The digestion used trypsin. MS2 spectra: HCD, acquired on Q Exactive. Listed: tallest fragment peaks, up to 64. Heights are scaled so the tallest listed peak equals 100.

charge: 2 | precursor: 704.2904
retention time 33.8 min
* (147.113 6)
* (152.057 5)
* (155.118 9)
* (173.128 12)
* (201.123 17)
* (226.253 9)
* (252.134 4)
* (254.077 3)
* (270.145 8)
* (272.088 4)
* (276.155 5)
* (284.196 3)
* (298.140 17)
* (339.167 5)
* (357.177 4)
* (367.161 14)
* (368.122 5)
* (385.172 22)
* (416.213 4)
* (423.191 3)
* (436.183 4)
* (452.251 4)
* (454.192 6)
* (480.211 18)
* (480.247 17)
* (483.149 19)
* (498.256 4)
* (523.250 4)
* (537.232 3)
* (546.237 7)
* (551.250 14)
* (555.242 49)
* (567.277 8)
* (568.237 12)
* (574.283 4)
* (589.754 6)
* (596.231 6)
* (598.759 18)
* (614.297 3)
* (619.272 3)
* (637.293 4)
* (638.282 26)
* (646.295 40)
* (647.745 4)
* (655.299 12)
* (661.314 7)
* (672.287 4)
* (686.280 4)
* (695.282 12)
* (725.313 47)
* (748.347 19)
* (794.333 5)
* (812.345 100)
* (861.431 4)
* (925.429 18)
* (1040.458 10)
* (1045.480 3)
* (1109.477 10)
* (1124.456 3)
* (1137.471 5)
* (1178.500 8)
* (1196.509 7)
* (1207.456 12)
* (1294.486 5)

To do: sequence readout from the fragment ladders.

The precursor ion at m/z 704.2904 carries charge 2+, so its neutral mass is 1406.566 Da.

For the y series, read from the C-terminus and start from water plus a proton (19.018):
y1 147.113: +128.095 = K
y2 276.155: +129.042 = E
y3 423.191: +147.036 = M(+15.99)
y4 480.211: +57.020 = G
y5 551.250: +71.039 = A
y6 638.282: +87.032 = S
y7 725.313: +87.031 = S
y8 812.345: +87.032 = S
y9 925.429: +113.084 = L/I
y10 1040.458: +115.029 = D
y11 1207.456: +166.998 = S(+79.97)
y12 1294.486: +87.030 = S
Going from the last y ion to the whole peptide (MH+): 113.09 = L/I

b ladder as read from the N-terminus, with a proton (1.007) as the base:
b2 201.123: +200.116 = perhaps L/I + S, or T + V (order unknown)
b3 368.122: +166.999 = S(+79.97)
b4 483.149: +115.027 = D
b5 596.231: +113.082 = L/I

We match the spectrum to LSS[Phospho]DLSSSAGM[Oxidation]EK, calculated mass 1406.564 Da. The steps do not tell L from I, so the letters chosen there are not shown by the ladders.

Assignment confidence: very high
Identified fragments: 147.11 is y_1, 173.13 is a_2, 201.12 is b_2, 270.15 is b_3-H3PO4, 276.16 is y_2, 368.12 is b_3, 385.17 is b_4-H3PO4, 416.21 is y_4-CH4SO, 423.19 is y_3, 480.21 is y_4, 483.15 is b_4, 498.26 is b_5-H3PO4, 551.25 is y_5, 555.24 is y_11-H3PO4^2, 568.24 is a_5, 574.28 is y_6-CH4SO, 596.23 is b_5, 598.76 is y_12-H3PO4^2, 638.28 is y_6, 647.75 is y_12^2, 655.30 is precursor-H3PO4^2, 661.31 is y_7-CH4SO, 672.29 is precursor-CH4SO^2, 695.28 is precursor-H2O^2, 725.31 is y_7, 748.35 is y_8-CH4SO, 794.33 is y_8-H2O, 812.35 is y_8, 861.43 is y_9-CH4SO, 925.43 is y_9, 1040.46 is y_10, 1109.48 is y_11-H3PO4, 1196.51 is y_12-H3PO4, 1207.46 is y_11, 1294.49 is y_12